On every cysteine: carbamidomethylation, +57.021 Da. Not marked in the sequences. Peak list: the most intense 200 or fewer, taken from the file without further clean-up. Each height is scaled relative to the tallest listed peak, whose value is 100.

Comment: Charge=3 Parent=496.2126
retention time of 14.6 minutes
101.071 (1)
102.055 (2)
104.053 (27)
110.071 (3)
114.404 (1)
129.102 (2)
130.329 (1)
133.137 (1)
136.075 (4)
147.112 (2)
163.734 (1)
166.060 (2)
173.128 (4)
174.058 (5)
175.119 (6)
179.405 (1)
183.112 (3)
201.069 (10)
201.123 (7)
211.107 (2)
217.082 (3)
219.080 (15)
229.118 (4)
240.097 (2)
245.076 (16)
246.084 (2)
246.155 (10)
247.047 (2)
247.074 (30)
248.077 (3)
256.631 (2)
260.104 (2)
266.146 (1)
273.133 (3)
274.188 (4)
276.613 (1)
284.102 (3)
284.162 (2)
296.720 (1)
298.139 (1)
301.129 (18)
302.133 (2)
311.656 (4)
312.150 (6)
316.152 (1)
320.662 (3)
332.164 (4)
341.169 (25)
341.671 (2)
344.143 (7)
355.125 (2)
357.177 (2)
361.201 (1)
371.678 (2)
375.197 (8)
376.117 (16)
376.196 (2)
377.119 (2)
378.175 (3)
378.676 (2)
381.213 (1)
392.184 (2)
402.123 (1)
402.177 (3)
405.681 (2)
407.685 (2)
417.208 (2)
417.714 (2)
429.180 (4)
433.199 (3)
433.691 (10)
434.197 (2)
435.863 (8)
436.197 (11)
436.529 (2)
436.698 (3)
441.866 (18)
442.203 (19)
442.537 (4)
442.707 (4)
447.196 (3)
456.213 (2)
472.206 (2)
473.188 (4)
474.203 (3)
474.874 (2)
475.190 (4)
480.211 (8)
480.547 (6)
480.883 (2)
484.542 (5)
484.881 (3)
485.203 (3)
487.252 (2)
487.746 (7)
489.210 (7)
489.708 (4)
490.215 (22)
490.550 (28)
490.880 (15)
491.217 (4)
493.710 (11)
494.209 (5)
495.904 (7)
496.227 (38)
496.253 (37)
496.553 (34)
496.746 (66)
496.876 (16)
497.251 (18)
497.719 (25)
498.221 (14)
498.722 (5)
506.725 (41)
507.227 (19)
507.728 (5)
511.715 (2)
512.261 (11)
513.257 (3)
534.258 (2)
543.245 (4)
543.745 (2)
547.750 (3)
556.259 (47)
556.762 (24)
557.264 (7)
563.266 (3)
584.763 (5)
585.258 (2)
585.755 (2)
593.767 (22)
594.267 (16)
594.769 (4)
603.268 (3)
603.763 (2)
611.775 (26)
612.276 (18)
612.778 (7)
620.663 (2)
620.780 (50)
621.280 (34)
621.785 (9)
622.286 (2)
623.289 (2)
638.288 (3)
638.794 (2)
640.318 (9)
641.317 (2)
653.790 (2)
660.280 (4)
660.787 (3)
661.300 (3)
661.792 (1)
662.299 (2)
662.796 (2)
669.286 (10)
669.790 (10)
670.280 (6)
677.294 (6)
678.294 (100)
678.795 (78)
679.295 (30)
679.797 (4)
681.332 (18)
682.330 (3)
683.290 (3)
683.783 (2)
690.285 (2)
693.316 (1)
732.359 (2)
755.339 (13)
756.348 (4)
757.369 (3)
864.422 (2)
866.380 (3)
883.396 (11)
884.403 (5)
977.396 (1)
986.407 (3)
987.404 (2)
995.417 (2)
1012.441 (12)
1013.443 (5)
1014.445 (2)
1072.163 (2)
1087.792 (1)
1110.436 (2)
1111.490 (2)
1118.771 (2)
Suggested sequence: MDEVEQDQHEAR
Confidence: 99%
Modifications: none | Formula: C58H91N19O25S | Matched intensity: 57% | Neutral mass: 1485.616 Da | Stretches of unproven order: none
Explained peaks: 678.294 (y_11^2+); 678.795 (y_11^2+ isotope); 620.780 (y_10^2+); 556.259 (y_9^2+); 506.725 (y_8^2+); 621.280 (y_10^2+ isotope); 247.074 (b_2); 679.295 (y_11^2+ 2nd isotope); 490.550 (precursor-H2O^3+ isotope); 104.053 (immonium M); 611.775 (y_10-H2O^2+); 556.762 (y_9^2+ isotope); 490.215 (precursor-H2O^3+); 442.203 (y_7^2+); 507.227 (y_8^2+ isotope); 612.276 (y_10-H2O^2+ isotope); 376.117 (b_3); 245.076 (internal-DE); 219.080 (a_2); 490.880 (precursor-H2O^3+ 2nd isotope); 755.339 (y_6); 1012.441 (y_8); 512.261 (y_4); 883.396 (y_7); 669.790 (y_11-H2O^2+ isotope); 669.286 (y_11-H2O^2+); 433.691 (y_7-NH3^2+); 246.155 (y_2); 621.785 (y_10^2+ 2nd isotope); 640.318 (y_5); 375.197 (y_3); 201.123 (internal-EV-CO); 612.778 (y_10-H2O^2+ 2nd isotope); 557.264 (y_9^2+ 2nd isotope); 344.143 (internal-DEV); 312.150 (y_5-NH3^2+); 175.119 (y_1); 1013.443 (y_8 isotope); 884.403 (y_7 isotope); 507.728 (y_8^2+ 2nd isotope); 491.217 (precursor-H2O^3+ 3rd isotope); 756.348 (y_6 isotope); 473.188 (internal-DEVE); 229.118 (internal-EV); 679.797 (y_11^2+ 3rd isotope); 475.190 (b_4); 442.707 (y_7^2+ isotope); 311.656 (y_5-H2O^2+); 320.662 (y_5^2+); 110.071 (immonium H); 378.175 (y_6^2+); 547.750 (y_9-NH3^2+); 217.082 (internal-DE-CO); 866.380 (y_7-NH3); 248.077 (b_2 isotope); 433.199 (y_7-H2O^2+); 102.055 (immonium E); 623.289 (y_5-NH3); 1014.445 (y_8 2nd isotope); 995.417 (y_8-NH3); 256.631 (y_4^2+); 472.206 (internal-VEQD); 641.317 (y_5 isotope); 434.197 (y_7-NH3^2+ isotope); 357.177 (internal-VEQ); 377.119 (b_3 isotope); 211.107 (internal-EV-H2O); 622.286 (y_10^2+ 3rd isotope); 378.676 (y_6^2+ isotope); 101.071 (immonium Q)

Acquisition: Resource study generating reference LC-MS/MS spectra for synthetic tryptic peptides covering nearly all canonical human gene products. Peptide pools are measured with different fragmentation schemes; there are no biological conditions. Acquired with HCD fragmentation. Sample: chemically synthesised peptides.